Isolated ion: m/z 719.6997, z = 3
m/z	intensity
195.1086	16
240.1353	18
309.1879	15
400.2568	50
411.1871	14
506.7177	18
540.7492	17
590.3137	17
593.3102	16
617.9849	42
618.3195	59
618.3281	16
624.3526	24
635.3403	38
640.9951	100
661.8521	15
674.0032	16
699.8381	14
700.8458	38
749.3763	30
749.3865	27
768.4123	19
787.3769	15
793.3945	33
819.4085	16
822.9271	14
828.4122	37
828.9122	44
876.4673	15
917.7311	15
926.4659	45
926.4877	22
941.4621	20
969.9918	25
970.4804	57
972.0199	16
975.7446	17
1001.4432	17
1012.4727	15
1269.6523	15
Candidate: AFSPVASVESASGETLHSPKVG (prob. 90%)
Modifications: none
Molecular formula: C94H149N25O33
Theoretical neutral mass: 2156.0750 Da
Bond coverage: 8 of 21
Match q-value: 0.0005
Protein: Alpha-2-HS-glycoprotein (Ahsg, P29699)
Location: 303-324
Precursor neutral mass: 2156.077 Da
Labelled peaks: {"400.2568": "y4", "624.3526": "y6", "1269.6523": "y13", "699.8381": "y14^2", "749.3763": "y15^2", "828.4122": "y17^2", "926.4659": "y19^2", "617.9849": "y19^3", "969.9918": "y20^2", "819.4085": "y17-H2O^2", "618.3195": "y19^3 13C", "828.9122": "y17^2 13C"}

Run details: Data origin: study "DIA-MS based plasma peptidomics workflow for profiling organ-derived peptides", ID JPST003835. Organism of origin: Mus musculus. Endogenous peptide extraction from mouse plasma (6 µL equivalent) and organs (400 µg equivalent); timsTOF HT LC-MS with DDA and DIA acquisition; some liver DDA runs compare precursor charge ranges 1-5 and 2-5. Sample details: material: plasma; extract: endogenous peptide extract. Peptides analyzed as is, no protease digest. Which instrument? timsTOF HT.